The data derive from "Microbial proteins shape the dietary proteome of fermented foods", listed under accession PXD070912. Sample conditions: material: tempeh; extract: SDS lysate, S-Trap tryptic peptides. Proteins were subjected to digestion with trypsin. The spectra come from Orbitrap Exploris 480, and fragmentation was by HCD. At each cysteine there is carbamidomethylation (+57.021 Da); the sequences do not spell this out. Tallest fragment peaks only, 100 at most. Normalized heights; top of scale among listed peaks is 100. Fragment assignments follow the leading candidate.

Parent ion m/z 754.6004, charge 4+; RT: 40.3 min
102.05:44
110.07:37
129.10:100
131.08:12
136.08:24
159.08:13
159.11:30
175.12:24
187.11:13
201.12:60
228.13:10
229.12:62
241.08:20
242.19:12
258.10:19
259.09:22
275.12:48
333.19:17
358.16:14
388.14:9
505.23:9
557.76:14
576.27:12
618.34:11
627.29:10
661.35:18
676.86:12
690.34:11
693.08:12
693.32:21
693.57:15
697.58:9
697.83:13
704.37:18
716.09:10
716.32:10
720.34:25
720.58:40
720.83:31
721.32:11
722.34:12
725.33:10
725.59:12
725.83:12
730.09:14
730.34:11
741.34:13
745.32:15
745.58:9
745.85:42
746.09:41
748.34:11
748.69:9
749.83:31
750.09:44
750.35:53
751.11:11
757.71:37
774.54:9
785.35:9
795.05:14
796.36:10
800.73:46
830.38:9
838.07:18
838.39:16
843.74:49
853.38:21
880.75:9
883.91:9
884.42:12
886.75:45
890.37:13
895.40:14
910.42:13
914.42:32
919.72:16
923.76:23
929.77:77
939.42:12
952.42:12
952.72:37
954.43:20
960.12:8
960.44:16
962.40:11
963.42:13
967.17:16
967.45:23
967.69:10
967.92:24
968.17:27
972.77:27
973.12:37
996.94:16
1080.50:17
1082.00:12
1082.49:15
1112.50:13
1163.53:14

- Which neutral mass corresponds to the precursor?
  3014.372 Da; that is (m/z − 1.00728) times 4.

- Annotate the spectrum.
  {"110.07": "imm. H", "136.08": "imm. Y", "175.12": "y1", "275.12": "b2", "333.19": "y3", "505.23": "y5", "576.27": "y6", "690.34": "b7", "720.34": "y28(4+)", "720.58": "y28(4+) M+1", "720.83": "y28(4+) M+2", "721.32": "y7-H2O", "750.09": "p-H2O(4+)", "750.35": "p-NH3(4+)", "796.36": "y8", "853.38": "b8", "883.91": "b16(2+)", "910.42": "b9", "914.42": "y27(3+)", "939.42": "y18(2+)", "954.43": "y10", "960.12": "y28(3+)", "996.94": "y19(2+)", "1082.00": "b20(2+)", "1112.50": "y12", "1163.53": "y22(2+)"}

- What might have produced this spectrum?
  1. HHGTTGVYGIDTDRQQHGTTGGYAGDTGR, 0.99